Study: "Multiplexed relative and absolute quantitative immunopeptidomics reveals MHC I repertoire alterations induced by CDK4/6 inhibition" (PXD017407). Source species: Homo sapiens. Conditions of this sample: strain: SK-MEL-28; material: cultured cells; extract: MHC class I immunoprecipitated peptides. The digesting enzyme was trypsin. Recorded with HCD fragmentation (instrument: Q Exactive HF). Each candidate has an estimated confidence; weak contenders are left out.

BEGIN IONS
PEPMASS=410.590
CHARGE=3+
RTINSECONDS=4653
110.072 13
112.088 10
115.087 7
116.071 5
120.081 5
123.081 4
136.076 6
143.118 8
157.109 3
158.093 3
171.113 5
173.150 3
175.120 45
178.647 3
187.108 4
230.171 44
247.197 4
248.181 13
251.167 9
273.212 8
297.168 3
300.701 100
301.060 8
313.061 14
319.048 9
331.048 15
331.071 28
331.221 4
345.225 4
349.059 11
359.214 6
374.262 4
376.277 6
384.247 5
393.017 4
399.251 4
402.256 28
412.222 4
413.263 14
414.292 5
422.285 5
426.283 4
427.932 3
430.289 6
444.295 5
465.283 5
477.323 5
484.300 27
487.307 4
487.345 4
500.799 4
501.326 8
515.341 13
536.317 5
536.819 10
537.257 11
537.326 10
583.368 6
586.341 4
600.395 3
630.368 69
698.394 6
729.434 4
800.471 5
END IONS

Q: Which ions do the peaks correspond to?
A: 112.088 imm R-17 | 143.118 internal VA-28 | 157.109 y1-18 | 158.093 y1-17 | 171.113 internal VA | 175.120 y1 | 230.171 intact tag | 251.167 y4^2+ | 273.212 a1 | 300.701 y5^2+ | 331.221 y2 | 374.262 a2 | 384.247 b2-18 | 402.256 b2 | 413.263 y3-17 | 426.283 internal VAVR | 430.289 y3 | 465.283 y8^2+ | 484.300 y4-17 | 487.345 a3 | 501.326 y4 | 515.341 b3 | 583.368 y5-17 | 600.395 y5 | 630.368 b4 | 698.394 y6-17 | 729.434 b5 | 800.471 b6

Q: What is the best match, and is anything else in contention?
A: [+229.1629]-ATLDVAVRR
Reliability: confident
Alternatives: -

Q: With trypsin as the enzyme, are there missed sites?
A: n = 1; after R8.

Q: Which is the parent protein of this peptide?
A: Polyamine deacetylase HDAC10 (HDAC10, Q969S8), residues 489 to 497.